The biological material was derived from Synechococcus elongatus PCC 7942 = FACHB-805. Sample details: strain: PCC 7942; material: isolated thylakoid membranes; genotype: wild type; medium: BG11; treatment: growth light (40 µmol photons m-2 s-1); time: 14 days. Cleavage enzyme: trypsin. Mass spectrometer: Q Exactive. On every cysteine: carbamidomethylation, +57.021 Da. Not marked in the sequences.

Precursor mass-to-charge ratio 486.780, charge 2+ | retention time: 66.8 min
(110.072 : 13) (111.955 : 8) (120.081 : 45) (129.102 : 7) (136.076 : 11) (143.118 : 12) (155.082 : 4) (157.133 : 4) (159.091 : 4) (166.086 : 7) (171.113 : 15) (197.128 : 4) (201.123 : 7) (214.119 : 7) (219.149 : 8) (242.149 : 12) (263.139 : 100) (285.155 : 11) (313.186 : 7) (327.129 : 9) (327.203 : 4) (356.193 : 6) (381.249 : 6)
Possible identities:
1. VAAALNGIPF - 0.99
Elemental formula: C46H73N11O12
Bonds covered: 5 of 9
Measured neutral mass: 971.545 Da
Stretches of unproven order: V1-A2, L5-I8
What each peak is: 120.081 imm. F, 143.118 a2, 166.086 y1, 171.113 b2, 214.119 int AAA, 242.149 b3, 263.139 y2, 285.155 int LNG, 313.186 b4, 327.203 int AAAL, 356.193 int ALNG